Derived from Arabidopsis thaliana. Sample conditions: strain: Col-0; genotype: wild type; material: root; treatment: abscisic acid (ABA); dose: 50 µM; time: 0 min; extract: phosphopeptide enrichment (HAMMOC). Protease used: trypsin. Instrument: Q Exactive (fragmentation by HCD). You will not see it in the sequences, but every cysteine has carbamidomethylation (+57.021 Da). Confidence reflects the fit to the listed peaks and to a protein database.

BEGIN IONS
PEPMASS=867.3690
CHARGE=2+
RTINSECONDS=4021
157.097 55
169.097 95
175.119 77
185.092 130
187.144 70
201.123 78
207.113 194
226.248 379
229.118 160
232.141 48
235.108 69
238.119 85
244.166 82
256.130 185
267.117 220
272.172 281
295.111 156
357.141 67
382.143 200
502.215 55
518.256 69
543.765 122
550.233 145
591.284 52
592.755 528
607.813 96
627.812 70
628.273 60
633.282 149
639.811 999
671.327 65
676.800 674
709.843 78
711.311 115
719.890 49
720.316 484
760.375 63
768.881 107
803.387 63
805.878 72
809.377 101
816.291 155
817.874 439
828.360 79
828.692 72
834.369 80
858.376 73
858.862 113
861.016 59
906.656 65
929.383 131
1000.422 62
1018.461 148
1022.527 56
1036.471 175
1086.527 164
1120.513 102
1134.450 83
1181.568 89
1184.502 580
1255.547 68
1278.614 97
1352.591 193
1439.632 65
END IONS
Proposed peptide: MYSPAPSALTEM(ox)S(ph)PR
Probability: 0.95
Mods: oxidation on M12 and phosphorylation on S13
Elemental formula: C70H113N18O27PS2
Monoisotopic mass: 1732.7202 Da
Intensity explained: 53%
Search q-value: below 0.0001
Neutral mass: 1732.723 Da
Annotated peaks: int(SP-CO) at 157.097, int(PA) at 169.097, y1 at 175.119, int(SP) at 185.092, int(SPA-H2O) at 238.119, int(SPA) at 256.130, a2 at 267.117, y2 at 272.172, b2 at 295.111, b3 at 382.143, y10-H3PO4(2+) at 543.765, b5 at 550.233, y10(2+) at 592.755, y12-H3PO4(2+) at 627.812, y11(2+) at 628.273, y13-H3PO4(2+) at 671.327, y12(2+) at 676.800, y13-H2O(2+) at 711.311, y13(2+) at 720.316, y6 at 816.291, precursor-NH3(2+) at 858.862, y7 at 929.383, y8 at 1000.422, y10-H3PO4 at 1086.527, y10 at 1184.502, y11 at 1255.547, y12 at 1352.591, y13 at 1439.632